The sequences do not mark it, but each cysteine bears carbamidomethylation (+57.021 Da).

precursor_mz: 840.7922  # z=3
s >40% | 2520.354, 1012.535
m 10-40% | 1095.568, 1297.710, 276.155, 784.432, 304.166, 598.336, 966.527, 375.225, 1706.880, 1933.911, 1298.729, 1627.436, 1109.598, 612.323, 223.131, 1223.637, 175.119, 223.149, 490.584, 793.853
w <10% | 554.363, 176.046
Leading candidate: RNVLDSVIDATLKEVSLEYVEK - good, 90%
Mods: none
Formula: C111H186N28O38
Calculated mass: 2519.3483 Da
Backbone bonds with an ion: 8 of 21
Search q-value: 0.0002
Stretches of unproven order: R1-D5, S6-V7, I8-D9, A10-L12, V15-Y19, E21-K22
Interpreted peaks: 276.155 -> y2; 375.225 -> y3; 966.527 -> y8; 1095.568 -> y9; 1223.637 -> y10; 612.323 -> y10^2; 598.336 -> b5; 784.432 -> b7; 1012.535 -> b9; 1297.710 -> b12; 2520.354 -> p

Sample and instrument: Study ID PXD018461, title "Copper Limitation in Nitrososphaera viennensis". organism=Nitrososphaera viennensis EN76. For digestion, trypsin was used. Instrument of acquisition: Q Exactive Plus. Processing: isotope clusters collapsed and converted to charge 1; other peaks left as measured.